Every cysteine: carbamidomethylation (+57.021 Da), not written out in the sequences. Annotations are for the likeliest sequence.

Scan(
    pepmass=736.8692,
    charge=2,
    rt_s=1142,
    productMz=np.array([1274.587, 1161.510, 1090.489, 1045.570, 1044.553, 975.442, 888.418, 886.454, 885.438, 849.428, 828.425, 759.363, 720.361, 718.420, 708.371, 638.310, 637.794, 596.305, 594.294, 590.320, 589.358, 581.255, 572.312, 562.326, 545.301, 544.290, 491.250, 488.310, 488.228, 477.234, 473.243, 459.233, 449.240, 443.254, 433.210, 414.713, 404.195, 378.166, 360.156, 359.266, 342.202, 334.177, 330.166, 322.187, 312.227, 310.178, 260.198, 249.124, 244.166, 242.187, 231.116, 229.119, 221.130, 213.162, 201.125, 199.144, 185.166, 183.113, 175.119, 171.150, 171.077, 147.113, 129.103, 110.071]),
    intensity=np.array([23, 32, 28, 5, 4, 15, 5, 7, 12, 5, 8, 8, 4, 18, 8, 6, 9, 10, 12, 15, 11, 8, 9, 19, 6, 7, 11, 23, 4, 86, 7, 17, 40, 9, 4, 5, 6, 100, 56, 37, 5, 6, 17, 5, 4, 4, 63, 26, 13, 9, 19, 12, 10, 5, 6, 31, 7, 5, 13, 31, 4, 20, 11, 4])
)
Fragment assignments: 110.071: H immonium | 171.150: a2 | 175.119: y1 | 199.144: b2 | 312.227: b3 | 322.187: y2 | 488.228: y7 2+ | 581.255: y9 2+ | 596.305: y4 | 637.794: y10 2+ | 759.363: y5 | 888.418: y6 | 975.442: y7 | 1161.510: y9 | 1274.587: y10
Hits:
1. VVIADSEYHHFR | 99%
Modifications: none
Molecular formula: C67H97N19O19
Precursor mass error: +2.1 ppm
Bond coverage: 8 of 11
Organism: Bos taurus
Measured neutral mass: 1471.724 Da

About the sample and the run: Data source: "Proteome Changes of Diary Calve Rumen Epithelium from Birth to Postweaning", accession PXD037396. Sampled organism(s): Bos taurus. Peptides were generated by digestion with trypsin. Instrument: Q Exactive HF; fragmentation: HCD.